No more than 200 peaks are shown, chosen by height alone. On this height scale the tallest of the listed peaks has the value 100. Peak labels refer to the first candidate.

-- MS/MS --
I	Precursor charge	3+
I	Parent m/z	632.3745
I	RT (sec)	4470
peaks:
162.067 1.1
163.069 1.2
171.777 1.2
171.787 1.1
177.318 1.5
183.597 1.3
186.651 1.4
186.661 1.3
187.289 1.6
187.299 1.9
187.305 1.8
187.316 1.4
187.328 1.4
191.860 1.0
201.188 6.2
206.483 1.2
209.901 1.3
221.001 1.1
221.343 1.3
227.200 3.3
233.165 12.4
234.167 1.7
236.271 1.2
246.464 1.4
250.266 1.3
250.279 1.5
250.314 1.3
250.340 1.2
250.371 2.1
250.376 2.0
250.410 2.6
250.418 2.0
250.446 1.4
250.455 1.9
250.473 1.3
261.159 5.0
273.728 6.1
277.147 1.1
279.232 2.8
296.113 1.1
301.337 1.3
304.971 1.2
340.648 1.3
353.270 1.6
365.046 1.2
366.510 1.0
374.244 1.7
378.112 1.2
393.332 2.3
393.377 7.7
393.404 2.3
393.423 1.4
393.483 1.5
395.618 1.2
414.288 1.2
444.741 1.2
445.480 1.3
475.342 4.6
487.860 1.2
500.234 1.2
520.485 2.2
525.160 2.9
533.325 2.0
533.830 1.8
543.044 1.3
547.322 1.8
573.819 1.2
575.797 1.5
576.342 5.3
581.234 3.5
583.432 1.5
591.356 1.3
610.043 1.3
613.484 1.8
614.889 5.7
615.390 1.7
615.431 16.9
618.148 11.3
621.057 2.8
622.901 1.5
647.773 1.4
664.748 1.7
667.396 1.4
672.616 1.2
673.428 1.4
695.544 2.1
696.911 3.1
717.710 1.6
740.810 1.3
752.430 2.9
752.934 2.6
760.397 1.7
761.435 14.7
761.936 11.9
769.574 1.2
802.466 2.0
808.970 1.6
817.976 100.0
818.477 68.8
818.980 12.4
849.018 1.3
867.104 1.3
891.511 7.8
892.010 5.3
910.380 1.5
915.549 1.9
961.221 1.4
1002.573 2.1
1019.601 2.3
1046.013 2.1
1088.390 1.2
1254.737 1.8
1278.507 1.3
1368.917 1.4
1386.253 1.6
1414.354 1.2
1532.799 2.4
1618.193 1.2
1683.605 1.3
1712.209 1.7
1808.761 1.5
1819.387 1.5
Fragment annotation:
y14^2	817.98
y14^2+i	818.48
y13^2	761.44
a2	233.17
y14^2+2i	818.98
y13^2+i	761.94
y15^2	891.51
y15^2+i	892.01
y10^2	576.34
b2	261.16
y12^2	696.91
y13-H2O^2	752.43
y13-H2O^2+i	752.93
y7	802.47
y8	915.55
b9^2	547.32
a2+i	234.17
b3	374.24
y14-H2O^2	808.97
y6	673.43
Best match: LFLEQIHVLENSLVLK
Match probability: 99%
Other contenders: none in contention
Calculated mass: 1894.0928 Da | Mass error: +4.7 ppm | Explained intensity: 56% | Cleavages seen: 8 of 15 | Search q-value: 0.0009 | Measured neutral mass: 1894.102 Da | Residues whose order the peaks leave open: Q5-I6, H7-V8, N11-K16

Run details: The specimen is from Mus musculus. Sample conditions: genotype: humanized sickle cell disease (Townes); material: urinary exosomes. The proteins had been digested by trypsin. The measurements used LTQ Orbitrap as the mass spectrometer and CID for fragmentation.